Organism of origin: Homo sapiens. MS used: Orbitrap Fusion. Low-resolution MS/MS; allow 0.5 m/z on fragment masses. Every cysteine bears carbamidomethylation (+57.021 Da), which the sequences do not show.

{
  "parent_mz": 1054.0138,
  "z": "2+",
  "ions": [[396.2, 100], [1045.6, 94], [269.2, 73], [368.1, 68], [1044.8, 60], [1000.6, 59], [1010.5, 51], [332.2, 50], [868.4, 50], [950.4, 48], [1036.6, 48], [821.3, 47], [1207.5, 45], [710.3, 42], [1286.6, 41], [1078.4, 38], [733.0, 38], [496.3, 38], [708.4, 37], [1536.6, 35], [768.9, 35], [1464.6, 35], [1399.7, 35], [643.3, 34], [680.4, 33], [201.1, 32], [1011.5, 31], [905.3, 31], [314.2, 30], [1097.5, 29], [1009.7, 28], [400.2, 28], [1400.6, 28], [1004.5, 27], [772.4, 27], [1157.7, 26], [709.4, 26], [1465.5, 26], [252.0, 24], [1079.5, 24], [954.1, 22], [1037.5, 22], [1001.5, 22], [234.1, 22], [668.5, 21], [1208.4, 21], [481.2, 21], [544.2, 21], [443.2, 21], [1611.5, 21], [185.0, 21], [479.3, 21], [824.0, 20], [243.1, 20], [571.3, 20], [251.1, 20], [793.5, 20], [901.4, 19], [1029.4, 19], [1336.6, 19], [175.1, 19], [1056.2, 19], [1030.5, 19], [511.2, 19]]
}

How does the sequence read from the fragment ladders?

The precursor ion at m/z 1054.0138 carries charge 2+, so its neutral mass is 2106.013 Da.

Start at 19.018 (water plus a proton) and follow the y series from the C-terminus:
y2 269.2: +250.2 = a gap that could be H + L/I, or S + Y
y3 368.1: +98.9 = V
y4 496.3: +128.2 = K/Q
y5 643.3: +147.0 = F
y6 772.4: +129.1 = E
y8 1029.4: +257.0 = a gap that could be A + W, or C(+57.02) + P, or E + K/Q, or R + T
y9 1157.7: +128.3 = K/Q
y10 1286.6: +128.9 = E
y11 1399.7: +113.1 = L/I
y12 1536.6: +136.9 = H
What remains between the final y ion and the whole peptide (MH+)? 570.4 = an open gap

b series, N-terminal end first, starting from the mass of a proton (1.007):
b2 201.1: +200.1 = a gap that could be A + E, or L/I + S, or T + V
b3 314.2: +113.1 = L/I
b4 443.2: +129.0 = E
b5 571.3: +128.1 = K/Q
b6 708.4: +137.1 = H
b7 821.3: +112.9 = L/I
b8 950.4: +129.1 = E
b9 1078.4: +128.0 = K/Q
b10 1207.5: +129.1 = E
b12 1464.6: +257.1 = a gap that could be A + W, or C(+57.02) + P, or E + K/Q, or R + T

From b 1207.5, y 772.4 and the neutral mass: 128.1 = K/Q

That gives {200.1}LE(K/Q)HLE(K/Q)E(K/Q)EF(K/Q)V{250.2}; these steps do not settle the rest. Mass does not tell L from I, so L stands for either.

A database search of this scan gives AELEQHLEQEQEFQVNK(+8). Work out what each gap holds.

- AE: calculated 200.080, observed 200.1
- NK(+8): calculated 250.152, observed 250.2
Peptide mass: 2106.011 Da (calculated).

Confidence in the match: very strong, 99%
Peaks accounted for: y2 +NK(+8) 269.2 | y3 +V 368.1 | y4 +Q 496.3 | y5 +F 643.3 | y6 +E 772.4 | y8 +EQ 1029.4 | y9 +Q 1157.7 | y10 +E 1286.6 | y11 +L 1399.7 | y12 +H 1536.6 | y12²⁺ 768.9 | y15²⁺ +LEQ 954.1 | b2 +AE 201.1 | b3 +L 314.2 | b4 +E 443.2 | b5 +Q 571.3 | b6 +H 708.4 | b7 +L 821.3 | b8 +E 950.4 | b9 +Q 1078.4 | b10 +E 1207.5 | b11²⁺ +Q 668.5 | b12 +E 1464.6 | b12²⁺ 733.0 | y2-H2O 251.1 | y2-NH3 252.0 | y4-NH3 479.3 | y13-H2O²⁺ 824.0 | a7 793.5 | precursor-H2O²⁺ 1044.8 | b9 13C 1079.5 | b10 13C 1208.4 | y11 13C 1400.6 | b12 13C 1465.5